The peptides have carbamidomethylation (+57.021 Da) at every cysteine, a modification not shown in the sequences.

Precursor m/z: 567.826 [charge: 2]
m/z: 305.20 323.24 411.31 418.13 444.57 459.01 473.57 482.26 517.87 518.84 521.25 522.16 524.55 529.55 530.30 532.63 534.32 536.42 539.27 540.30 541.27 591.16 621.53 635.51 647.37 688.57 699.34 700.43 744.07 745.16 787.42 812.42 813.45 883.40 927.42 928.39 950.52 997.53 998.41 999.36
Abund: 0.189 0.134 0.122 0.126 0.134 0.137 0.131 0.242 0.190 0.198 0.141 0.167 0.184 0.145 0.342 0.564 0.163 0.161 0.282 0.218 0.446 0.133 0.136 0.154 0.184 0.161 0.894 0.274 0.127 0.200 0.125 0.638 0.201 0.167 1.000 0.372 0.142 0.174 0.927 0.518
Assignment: K[Label:13C(6)15N(2)]ADLCQLIR[Label:13C(6)15N(4)] 99%
PTMs: a heavy SILAC label on K1 and a heavy SILAC label on R9 | Molecular formula: C35[13C]12H85N9[15N]6O14S | Calculated monoisotopic mass: 1133.6346 Da | Matched intensity: 53% | Bonds covered: 7 of 8 | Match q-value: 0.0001 | Source protein: Protein mono-ADP-ribosyltransferase PARP4 (PARP4, Q9UKK3) | Location: 346-354 | Neutral mass: 1133.637 Da | Order not fixed by the main ion series: none
Matched peaks: {"y7": 927.42, "y8": 998.41, "y5": 699.34, "y6": 812.42, "y8 M+1": 999.36, "y7 M+1": 928.39, "y4": 539.27, "y5 M+1": 700.43, "y6 M+1": 813.45, "b3-H2O": 305.20, "b8": 950.52, "b3": 323.24, "b4-H2O": 418.13, "y3": 411.31}

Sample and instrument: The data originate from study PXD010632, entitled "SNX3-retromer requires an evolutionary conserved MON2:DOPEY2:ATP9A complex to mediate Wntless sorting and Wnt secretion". Organism: Homo sapiens. The sample: strain: RPE-1; material: cell lysate; extract: GFP nanotrap immunoprecipitation; silac channels: GFP (light), GFP-SNX3 (medium), GFP-SNX12 (heavy). Enzymatic digestion was performed using trypsin. Fragmentation by CID; spectra measured on LTQ Orbitrap Velos. MS2 resolution: low (0.5 m/z tolerance).